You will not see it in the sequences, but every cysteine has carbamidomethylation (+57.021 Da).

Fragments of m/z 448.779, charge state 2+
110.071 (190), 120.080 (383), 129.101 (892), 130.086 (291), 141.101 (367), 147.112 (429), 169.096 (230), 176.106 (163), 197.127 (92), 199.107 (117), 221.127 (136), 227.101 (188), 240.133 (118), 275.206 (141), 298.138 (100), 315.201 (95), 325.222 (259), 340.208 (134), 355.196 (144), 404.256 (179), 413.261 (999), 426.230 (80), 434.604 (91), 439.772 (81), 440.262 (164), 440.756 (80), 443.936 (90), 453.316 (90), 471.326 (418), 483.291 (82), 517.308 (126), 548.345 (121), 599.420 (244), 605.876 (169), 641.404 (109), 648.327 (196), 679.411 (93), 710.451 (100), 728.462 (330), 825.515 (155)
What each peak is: y1 (147.11), y2 (275.21), y4 (471.33), y5 (599.42), y6 (728.46), y7 (825.52), y7^2+ (413.26), b2 (169.10), b3 (298.14), b4 (426.23), y1-18 (129.10), y1-17 (130.09), y4-18 (453.32), y6-18 (710.45), y7-18^2+ (404.26), a2 (141.10), precursor-18^2+ (439.77), precursor-17^2+ (440.26), int. PV (197.13), int. PE-28 (199.11), int. PE (227.10), int. KPV (325.22), int. PEK (355.20), int. PEKPVK (679.41)
Match: APEKPVKK
Posterior probability: 0.99
Alternatives: -
PTMs: none; Elemental formula: C41H73N11O11; Matched intensity: 73%; Cleavages seen: 6 of 7; Protein: Activated RNA polymerase II transcriptional coactivator p15 (SUB1, P53999); Protein positions: 32-39; Organism: Homo sapiens; Cleavage: one end was not made by the enzyme; Order not fixed by the main ion series: P5-V6

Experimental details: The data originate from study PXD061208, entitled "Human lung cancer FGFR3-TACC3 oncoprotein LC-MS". The sample was prepared from Homo sapiens. Digested with trypsin. Instrument: Orbitrap Exploris 480; fragmentation: HCD.